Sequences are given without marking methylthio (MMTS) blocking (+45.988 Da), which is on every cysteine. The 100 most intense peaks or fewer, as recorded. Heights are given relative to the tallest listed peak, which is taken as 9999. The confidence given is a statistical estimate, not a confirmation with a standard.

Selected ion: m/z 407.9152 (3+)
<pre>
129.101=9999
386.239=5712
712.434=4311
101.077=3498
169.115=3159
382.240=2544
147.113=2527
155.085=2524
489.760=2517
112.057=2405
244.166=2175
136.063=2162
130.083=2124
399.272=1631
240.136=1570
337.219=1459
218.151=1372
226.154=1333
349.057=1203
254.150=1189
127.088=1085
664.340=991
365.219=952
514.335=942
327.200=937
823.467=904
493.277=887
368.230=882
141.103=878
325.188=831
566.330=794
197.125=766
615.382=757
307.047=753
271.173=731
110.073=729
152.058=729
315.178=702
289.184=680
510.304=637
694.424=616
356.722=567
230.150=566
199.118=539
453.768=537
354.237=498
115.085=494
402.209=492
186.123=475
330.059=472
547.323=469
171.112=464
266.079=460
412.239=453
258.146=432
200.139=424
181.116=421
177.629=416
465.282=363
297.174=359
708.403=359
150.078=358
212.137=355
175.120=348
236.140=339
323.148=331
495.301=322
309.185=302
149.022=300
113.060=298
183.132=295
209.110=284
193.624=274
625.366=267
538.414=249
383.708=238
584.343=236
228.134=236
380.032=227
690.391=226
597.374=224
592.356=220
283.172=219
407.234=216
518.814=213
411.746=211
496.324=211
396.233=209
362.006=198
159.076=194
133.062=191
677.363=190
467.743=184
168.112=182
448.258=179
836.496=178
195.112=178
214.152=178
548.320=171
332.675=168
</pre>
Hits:
1. KGPVQPTKPAAK [0.99]
PTMs: none
Chemical formula: C55H96N16O15
Monoisotopic mass: 1220.7241 Da
Error: -0.3 ppm
Explained intensity: 48%
Bonds covered: 11 of 11
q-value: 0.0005
Neutral mass: 1220.724 Da
Order not fixed by the main ion series: none
What each peak is: 129.101 y1-H2O | 147.113 y1 | 168.112 b2-H2O | 186.123 b2 | 193.624 y4++ | 200.139 y2-H2O | 218.151 y2 | 240.136 internal PAA | 254.150 internal GPV | 283.172 b3 | 289.184 y3 | 325.188 internal PVQ | 327.200 internal PTK | 356.722 y7++ | 365.219 b4-NH3 | 368.230 y4-H2O | 382.240 b4 | 386.239 y4 | 411.746 y8-H2O++ | 412.239 y8-NH3++ | 493.277 b5-NH3 | 510.304 b5 | 514.335 y5 | 518.814 y10++ | 547.323 y11++ | 566.330 internal PTKPAA | 597.374 y6-H2O | 615.382 y6 | 690.391 b7-H2O | 694.424 y7-H2O | 708.403 b7 | 712.434 y7 | 823.467 y8-NH3 | 836.496 b8

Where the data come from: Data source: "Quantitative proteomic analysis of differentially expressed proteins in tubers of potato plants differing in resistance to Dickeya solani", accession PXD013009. Sample: Solanum tuberosum. The study compares tuber proteomes of potato cultivars and diploid Solanum hybrid clones that are highly resistant or susceptible to the soft-rot bacterium Dickeya solani. Tubers were wounded and inoculated with bacteria, mock-inoculated with water, or left intact, and sampled 8 hours later for label-free proteomics. Lyophilized tuber tissue solubilized in ammonium bicarbonate/SDS, acetone precipitated, Lys-C and trypsin digested; nanoACQUITY BEH C18 nano-LC (5-35% acetonitrile, 180 min) coupled to Q Exactive, data-dependent MS/MS. Sample details: material: tuber tissue. Digested with trypsin. What were the spectra measured on? Q Exactive.